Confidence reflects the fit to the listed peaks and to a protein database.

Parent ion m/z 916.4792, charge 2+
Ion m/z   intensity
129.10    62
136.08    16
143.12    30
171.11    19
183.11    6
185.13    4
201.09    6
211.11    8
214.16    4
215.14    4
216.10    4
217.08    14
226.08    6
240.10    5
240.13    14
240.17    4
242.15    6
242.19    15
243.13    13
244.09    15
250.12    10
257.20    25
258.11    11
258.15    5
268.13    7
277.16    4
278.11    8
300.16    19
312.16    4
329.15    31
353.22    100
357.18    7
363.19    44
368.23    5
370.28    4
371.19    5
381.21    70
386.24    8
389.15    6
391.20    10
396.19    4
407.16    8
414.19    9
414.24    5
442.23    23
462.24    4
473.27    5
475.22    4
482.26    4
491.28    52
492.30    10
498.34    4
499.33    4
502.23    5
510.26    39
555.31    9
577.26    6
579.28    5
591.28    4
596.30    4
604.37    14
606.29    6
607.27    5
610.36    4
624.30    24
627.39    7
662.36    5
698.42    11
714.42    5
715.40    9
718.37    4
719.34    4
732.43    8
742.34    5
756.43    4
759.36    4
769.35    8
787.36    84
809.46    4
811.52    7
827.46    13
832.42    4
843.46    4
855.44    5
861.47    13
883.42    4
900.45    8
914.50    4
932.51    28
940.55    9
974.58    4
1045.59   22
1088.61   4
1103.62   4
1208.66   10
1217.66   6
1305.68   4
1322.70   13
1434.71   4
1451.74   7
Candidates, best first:
* [Gln->pyro-Glu]-QVGLENYLAEQIKKES: 99%
Elemental formula: C81H130N20O28 | Calculated mass: 1830.9363 Da | Bonds covered: 12 of 15 | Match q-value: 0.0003 | From protein: Bacterioferritin (bfrB, A0A0K2G8K8) | Taxon: Nitrospira moscoviensis | Residues the ladder does not order: Q1-V2, K14-S16
Fragment matches:
y3+: 363.19
y4+: 491.28
y5+: 604.37
y6+: 732.43
y7+: 861.47
y8+: 932.51
y9+: 1045.59
y10+: 1208.66
y11+: 1322.70
y12+: 1451.74
b2+: 211.11
b3+: 268.13
b4+: 381.21
b5+: 510.26
b6+: 624.30
b7+: 787.36
b8+: 900.45
y2-H2O+: 217.08
y4-H2O+: 473.27
y6-H2O+: 714.42
y6-NH3+: 715.40
y7-H2O+: 843.46
y8-H2O+: 914.50
y11-NH3+: 1305.68
y12-NH3+: 1434.71
b3-H2O+: 250.12
b6-H2O+: 606.29
b6-NH3+: 607.27
b7-H2O+: 769.35
b8-NH3+: 883.42
b15-NH3++: 855.44
a2+: 183.11
a3+: 240.13
a4+: 353.22
a5+: 482.26
a6+: 596.30
internal-GL-CO: 143.12
internal-GL: 171.11
internal-LA: 185.13
internal-AE: 201.09
internal-QI-CO: 214.16
internal-LE-CO: 215.14
internal-EN-CO: 216.10
internal-EN-H2O: 226.08
internal-EQ-H2O: 240.10
internal-QI: 242.15
internal-IK: 242.19
internal-LE: 243.13
internal-EN: 244.09
internal-KK: 257.20
internal-EQ: 258.11
internal-KE: 258.15
internal-YL: 277.16
internal-NY: 278.11
internal-GLE: 300.16
internal-AEQ: 329.15
internal-LEN: 357.18
internal-KKE-H2O: 368.23
internal-IKK: 370.28
internal-EQI: 371.19
internal-KKE: 386.24
internal-ENY-H2O: 389.15
internal-NYL: 391.20
internal-ENY: 407.16
internal-LAEQ: 442.23
internal-NYLA: 462.24
internal-QIKK: 498.34
internal-IKKE: 499.33
Y immonium: 136.08

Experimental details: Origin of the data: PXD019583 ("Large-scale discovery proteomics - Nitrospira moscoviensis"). The sample material stems from Nitrospira moscoviensis. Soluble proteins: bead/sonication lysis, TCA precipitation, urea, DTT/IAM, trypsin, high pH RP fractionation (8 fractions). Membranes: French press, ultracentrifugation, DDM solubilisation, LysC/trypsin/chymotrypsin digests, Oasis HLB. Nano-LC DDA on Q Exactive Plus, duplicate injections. Sample conditions: strain: M-1; genome: NZ_CP011801.1; material: cells; medium: NOB mineral salts medium with nitrite; setting: membrane bioreactor, steady state; extract: membrane protein fraction (DDM solubilised). Enzymatic digestion was performed using trypsin.